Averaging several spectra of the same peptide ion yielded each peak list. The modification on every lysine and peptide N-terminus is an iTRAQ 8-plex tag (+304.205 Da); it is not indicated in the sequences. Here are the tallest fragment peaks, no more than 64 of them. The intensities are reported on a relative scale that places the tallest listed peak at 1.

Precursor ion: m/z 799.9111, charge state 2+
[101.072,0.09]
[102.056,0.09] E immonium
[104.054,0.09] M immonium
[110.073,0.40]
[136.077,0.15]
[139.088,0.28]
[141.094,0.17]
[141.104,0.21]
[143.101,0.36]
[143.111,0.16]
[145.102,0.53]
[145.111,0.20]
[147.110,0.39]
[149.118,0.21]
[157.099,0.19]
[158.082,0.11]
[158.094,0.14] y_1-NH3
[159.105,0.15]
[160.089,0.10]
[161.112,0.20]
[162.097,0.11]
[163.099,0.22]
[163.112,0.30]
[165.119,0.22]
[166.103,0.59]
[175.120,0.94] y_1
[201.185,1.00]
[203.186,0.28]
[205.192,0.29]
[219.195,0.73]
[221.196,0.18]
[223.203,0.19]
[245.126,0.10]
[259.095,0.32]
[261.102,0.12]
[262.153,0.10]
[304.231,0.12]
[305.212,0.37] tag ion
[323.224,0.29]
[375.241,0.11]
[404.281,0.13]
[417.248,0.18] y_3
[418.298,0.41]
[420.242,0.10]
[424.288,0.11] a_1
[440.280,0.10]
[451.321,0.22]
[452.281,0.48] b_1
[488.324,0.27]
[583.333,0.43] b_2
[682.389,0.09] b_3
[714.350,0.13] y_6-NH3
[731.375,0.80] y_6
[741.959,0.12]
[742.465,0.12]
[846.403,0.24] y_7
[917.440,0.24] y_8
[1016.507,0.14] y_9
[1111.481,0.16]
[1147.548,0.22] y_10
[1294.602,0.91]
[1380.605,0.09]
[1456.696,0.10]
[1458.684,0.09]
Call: FMVAN[Deamidated]NAELER
Conf.: very strong, 99%
Monoisotopic mass: 1597.8077 Da
Cleavages seen: 7 of 10
Source protein: Lipoprotein NlpE (nlpE, P40710)
Location: 171-181
Organism: Escherichia coli

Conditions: The material is from Escherichia coli. Fragmentation technique: HCD.